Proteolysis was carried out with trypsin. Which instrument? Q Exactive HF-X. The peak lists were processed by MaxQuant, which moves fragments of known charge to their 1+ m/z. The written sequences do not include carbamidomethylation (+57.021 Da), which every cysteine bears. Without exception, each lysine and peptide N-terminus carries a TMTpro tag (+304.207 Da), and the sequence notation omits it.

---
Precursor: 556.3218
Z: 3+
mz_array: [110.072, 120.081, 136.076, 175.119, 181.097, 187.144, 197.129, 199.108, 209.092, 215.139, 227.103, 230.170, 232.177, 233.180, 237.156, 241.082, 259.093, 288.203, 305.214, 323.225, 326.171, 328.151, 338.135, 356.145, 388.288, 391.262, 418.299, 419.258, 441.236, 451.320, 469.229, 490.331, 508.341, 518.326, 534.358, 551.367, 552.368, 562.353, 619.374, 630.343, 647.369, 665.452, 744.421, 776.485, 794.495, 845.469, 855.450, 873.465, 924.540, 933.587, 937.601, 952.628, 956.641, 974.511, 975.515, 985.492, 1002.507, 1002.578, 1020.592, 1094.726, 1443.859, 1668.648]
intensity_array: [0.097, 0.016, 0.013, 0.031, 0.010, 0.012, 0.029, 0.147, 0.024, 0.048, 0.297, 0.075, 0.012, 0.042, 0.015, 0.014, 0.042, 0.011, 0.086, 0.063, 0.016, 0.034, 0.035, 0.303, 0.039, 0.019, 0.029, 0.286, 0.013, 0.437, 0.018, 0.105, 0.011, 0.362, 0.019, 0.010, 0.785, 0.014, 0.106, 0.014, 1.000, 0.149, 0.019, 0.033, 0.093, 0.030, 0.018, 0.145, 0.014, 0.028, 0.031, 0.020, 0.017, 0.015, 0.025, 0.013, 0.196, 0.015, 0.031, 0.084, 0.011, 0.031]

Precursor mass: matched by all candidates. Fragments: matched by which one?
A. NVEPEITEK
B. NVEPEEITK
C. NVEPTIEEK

B: NVEPEEITK. Matched b and y fragment ions: 8 for A, 11 for B and 7 for C.

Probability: 99%
Interpreted peaks: int. IT-CO 187.144, int. IT-H2O 197.129, int. EP-CO 199.108, int. EP-H2O 209.092, int. IT 215.139, int. EP 227.103, int. EE-H2O 241.082, int. EE 259.093, tag ion 305.214, int. VEP 326.171, int. EPE-H2O 338.135, int. EPE 356.145, a1 391.262, b1 419.258, y1 451.320, int. PEEI 469.229, a2 490.331, b2 518.326, y2-H2O 534.358, y2 552.368, a3 619.374, b3-NH3 630.343, b3 647.369, y3 665.452, b4 744.421, y4-H2O 776.485, y4 794.495, a5 845.469, b5-H2O 855.450, b5 873.465, a6 974.511, b6 1002.507, y6-H2O 1002.578, y6 1020.592